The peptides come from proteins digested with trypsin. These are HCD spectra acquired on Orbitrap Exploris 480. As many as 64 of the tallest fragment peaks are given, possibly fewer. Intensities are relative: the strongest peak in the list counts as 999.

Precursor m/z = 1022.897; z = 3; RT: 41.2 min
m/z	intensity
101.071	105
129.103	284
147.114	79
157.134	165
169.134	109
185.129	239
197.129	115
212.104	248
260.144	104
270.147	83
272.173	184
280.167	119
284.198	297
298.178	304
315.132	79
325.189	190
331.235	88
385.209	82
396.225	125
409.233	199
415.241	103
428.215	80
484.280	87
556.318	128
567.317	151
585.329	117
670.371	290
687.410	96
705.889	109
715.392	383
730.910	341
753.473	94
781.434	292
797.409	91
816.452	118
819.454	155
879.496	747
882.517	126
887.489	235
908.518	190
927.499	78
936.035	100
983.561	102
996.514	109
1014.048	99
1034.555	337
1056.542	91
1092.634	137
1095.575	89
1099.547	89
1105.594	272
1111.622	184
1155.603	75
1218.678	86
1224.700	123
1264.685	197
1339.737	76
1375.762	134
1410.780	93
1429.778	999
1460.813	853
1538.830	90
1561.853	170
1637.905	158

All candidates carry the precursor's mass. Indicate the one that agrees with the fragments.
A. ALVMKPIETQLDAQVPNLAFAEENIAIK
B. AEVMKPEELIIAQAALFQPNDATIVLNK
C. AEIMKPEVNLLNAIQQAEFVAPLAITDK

(A)
Match counts for b and y ions: 27 for A, 1 for B and 3 for C.

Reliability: very strong, 99%
Peak identities: y_13 = 1429.778 | y_13 2+ = 715.392 | y_9 = 1034.555 | b_3 = 284.198 | b_12 2+ = 670.371 | y_1-H2O = 129.103 | y_10 = 1105.594 | internal PN = 212.104 | b_2 = 185.129 | y_8 = 887.489 | internal QVP = 325.189 | b_10 = 1111.622 | b_5 2+ = 272.173 | a_2 = 157.134 | b_15 = 1637.905 | b_15 2+ = 819.454 | b_10 2+ = 556.318 | b_8 = 882.517 | internal AQVP = 396.225 | b_11 = 1224.700 | y_7 = 816.452 | internal VP = 197.129 | b_13 2+ = 705.889 | internal VP-CO = 169.134 | Q immonium = 101.071 | internal MK = 260.144 | b_4 = 415.241 | b_9 = 983.561 | y_6 = 687.410 | b_7 = 753.473 | b_13 = 1410.780 | b_14 = 1538.830 | y_3 = 331.235 | y_11 = 1218.678 | internal QLDA = 428.215 | y_1 = 147.114 | internal DAQ = 315.132 | b_12 = 1339.737
Further peaks fit a co-eluting peptide: SSLPVTPVGDALGMLVVHPR (2+), giving b_4 = 385.209 | y_3 = 409.233 | b_5 = 484.280 | b_6 = 585.329 | y_8 = 908.518 | y_10 = 1092.634 | y_12 = 1264.685 | y_14 = 1460.813 | y_15 = 1561.853